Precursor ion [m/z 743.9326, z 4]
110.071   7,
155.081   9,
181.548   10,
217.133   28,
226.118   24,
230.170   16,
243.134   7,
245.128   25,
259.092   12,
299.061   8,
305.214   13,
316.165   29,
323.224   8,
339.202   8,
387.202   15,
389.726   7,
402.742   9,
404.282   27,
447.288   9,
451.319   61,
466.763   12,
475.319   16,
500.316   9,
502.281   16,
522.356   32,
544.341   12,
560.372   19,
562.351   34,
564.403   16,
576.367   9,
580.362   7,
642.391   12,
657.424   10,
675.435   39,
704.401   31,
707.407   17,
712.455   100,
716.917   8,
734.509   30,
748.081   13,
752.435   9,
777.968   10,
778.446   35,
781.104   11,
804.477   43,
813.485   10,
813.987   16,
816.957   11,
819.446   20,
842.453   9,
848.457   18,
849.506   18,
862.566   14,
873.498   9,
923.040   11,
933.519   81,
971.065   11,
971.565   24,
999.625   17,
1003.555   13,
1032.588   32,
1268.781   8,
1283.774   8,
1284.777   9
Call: [+304.2071]-VASLEEVPFAAASIGQVHQGLLK[+304.2071] (prob. 0.99)
Modified residues: a TMTpro tag on the N-terminus and a TMTpro tag on K23; Formula: C123[13C]14H224N30[15N]4O38; Calculated monoisotopic mass: 2971.6992 Da; Error: +0.7 ppm; Intensity explained: 55%; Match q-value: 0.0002; Taxon: Mus musculus; Measured neutral mass: 2971.701 Da
Assignments:
110.071   7 imm H,
155.081   9 ?,
181.548   10 ?,
217.133   28 internal-PF-CO,
226.118   24 ?,
230.170   16 ?,
243.134   7 internal-LE,
245.128   25 internal-PF,
259.092   12 internal-EE,
299.061   8 ?,
305.214   13 tag ion,
316.165   29 internal-PFA,
323.224   8 ?,
339.202   8 ?,
387.202   15 internal-PFAA,
389.726   7 ?,
402.742   9 ?,
404.282   27 b1,
447.288   9 ?,
451.319   61 y1,
466.763   12 ?,
475.319   16 b2,
500.316   9 y6++,
502.281   16 ?,
522.356   32 ?,
544.341   12 b3-H2O,
560.372   19 ?,
562.351   34 b3,
564.403   16 y2,
576.367   9 ?,
580.362   7 ?,
642.391   12 y9++,
657.424   10 b4-H2O,
675.435   39 b4,
704.401   31 ?,
707.407   17 ?,
712.455   100 ?,
716.917   8 ?,
734.509   30 y4,
748.081   13 ?,
752.435   9 ?,
777.968   10 y12++,
778.446   35 ?,
781.104   11 ?,
804.477   43 b5,
813.485   10 y13++,
813.987   16 y13++ iso1,
816.957   11 ?,
819.446   20 ?,
842.453   9 ?,
848.457   18 ?,
849.506   18 ?,
862.566   14 y5,
873.498   9 ?,
923.040   11 ?,
933.519   81 b6,
971.065   11 y16++,
971.565   24 y16++ iso1,
999.625   17 y6,
1003.555   13 ?,
1032.588   32 b7,
1268.781   8 ?,
1283.774   8 y9,
1284.777   9 y9 iso1

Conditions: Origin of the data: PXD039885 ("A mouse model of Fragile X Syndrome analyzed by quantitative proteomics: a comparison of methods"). The sample originates from Mus musculus. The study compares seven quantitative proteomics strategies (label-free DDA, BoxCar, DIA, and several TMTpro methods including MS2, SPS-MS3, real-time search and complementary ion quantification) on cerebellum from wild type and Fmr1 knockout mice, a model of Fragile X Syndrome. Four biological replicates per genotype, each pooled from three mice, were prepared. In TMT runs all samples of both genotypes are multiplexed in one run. Conditions of this sample: material: cerebellum; tmt mix: wild type and Fmr1 knockout. Peptides were produced with trypsin as the protease. The instrument was Orbitrap Eclipse, and the fragmentation method was HCD.